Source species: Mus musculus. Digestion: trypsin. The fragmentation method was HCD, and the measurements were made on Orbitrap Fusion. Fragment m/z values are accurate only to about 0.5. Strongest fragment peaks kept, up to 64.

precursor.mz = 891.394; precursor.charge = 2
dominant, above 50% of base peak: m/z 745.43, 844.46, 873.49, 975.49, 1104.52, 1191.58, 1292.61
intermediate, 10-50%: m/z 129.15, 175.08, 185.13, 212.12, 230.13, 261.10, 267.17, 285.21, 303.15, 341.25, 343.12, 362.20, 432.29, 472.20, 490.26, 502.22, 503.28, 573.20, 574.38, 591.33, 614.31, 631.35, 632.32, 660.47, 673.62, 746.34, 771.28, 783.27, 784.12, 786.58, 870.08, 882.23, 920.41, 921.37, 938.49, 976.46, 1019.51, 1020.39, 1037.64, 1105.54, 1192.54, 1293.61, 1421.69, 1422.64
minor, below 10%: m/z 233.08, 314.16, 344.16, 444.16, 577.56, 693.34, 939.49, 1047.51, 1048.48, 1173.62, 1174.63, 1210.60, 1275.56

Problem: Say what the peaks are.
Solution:
ion	m/z
y1 +R	175.08
y2 +Q	303.15
y3 +E	432.29
y4 +A	503.28
y6 +GA	631.35
y7 +N	745.43
y8 +V	844.46
y9 +M	975.49
y10 +E	1104.52
y11 +S	1191.58
y12 +T	1292.61
y13 +E	1421.69
b2 +AG	129.15
b3 +T	230.13
b5 +ME	490.26
b6 +T	591.33
b9 +SEM	938.49
y2-H2O	285.21
y6-NH3	614.31
y12-NH3	1275.56
b3-H2O	212.12
b4-H2O	343.12
b5-H2O	472.20
b6-H2O	573.20
b9-H2O	920.41
b10-H2O	1019.51
parent-H2O^2	882.23
y6 iso1	632.32
y7 iso1	746.34
b9-H2O iso1	921.37
y9 iso1	976.46
y10 iso1	1105.54
y11 iso1	1192.54
y12 iso1	1293.61
y13 iso1	1422.64

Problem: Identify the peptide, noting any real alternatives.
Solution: AGTMETSEMVNGAAEQR
Conf.: confident, 99%

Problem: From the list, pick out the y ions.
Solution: y1, y2, y3, y4, y6, y7, y8, y9, y10, y11, y12 and y13.

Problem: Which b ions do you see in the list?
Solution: b2, b3, b5, b6 and b9.

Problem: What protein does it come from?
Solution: Spectrin beta chain, non-erythrocytic 1 (Sptbn1, Q62261), residues 2141 to 2157.